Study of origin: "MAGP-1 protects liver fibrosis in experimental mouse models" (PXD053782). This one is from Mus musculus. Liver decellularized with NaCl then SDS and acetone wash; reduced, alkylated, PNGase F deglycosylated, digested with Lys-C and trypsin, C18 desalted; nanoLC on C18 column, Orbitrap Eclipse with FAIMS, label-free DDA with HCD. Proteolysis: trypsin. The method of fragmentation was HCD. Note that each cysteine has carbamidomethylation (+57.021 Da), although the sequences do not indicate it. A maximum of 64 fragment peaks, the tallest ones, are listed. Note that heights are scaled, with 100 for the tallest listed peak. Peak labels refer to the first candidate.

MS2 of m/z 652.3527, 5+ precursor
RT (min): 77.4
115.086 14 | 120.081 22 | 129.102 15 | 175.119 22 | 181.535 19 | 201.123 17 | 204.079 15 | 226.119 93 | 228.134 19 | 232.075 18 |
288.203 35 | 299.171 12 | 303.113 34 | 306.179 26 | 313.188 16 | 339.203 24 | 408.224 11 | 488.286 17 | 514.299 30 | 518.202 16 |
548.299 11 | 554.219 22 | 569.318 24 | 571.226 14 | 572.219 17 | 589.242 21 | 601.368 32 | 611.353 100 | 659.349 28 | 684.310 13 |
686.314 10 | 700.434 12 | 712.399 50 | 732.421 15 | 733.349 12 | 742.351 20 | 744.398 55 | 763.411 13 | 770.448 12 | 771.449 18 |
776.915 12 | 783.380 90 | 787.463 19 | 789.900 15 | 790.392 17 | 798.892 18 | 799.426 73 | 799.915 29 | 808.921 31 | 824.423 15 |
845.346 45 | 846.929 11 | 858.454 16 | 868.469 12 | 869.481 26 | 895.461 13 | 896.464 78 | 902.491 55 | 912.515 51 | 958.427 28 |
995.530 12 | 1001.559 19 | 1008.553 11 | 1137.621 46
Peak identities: 175.12 = y1; 201.12 = IS internal; 204.08 = a2; 226.12 = PQ internal; 228.13 = VQ internal; 232.08 = b2; 288.20 = y2; 299.17 = VQA internal; 303.11 = b3; 306.18 = y5(2+); 313.19 = QAL internal; 339.20 = LPQ internal; 514.30 = y4; 518.20 = b5; 569.32 = y10(2+); 571.23 = b6-18; 572.22 = b6-17; 589.24 = b6; 611.35 = y5; 712.40 = y6; 733.35 = b15-18(2+); 742.35 = b15(2+); 798.89 = b16(2+); 799.43 = y7; 846.93 = b17-17(2+); 896.46 = b18-17(2+); 912.52 = y8; 1137.62 = y10
Rank 1: CAATNAAGTTQSHVLLLVQALPQISTPPEIR, very likely, 90%
Modifications: only the fixed ones; Theoretical neutral mass: 3256.7238 Da; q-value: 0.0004; Source protein: Basement membrane-specific heparan sulfate proteoglycan core protein (Hspg2, Q05793); Residues: 2876-2906; Observed mass: 3256.727 Da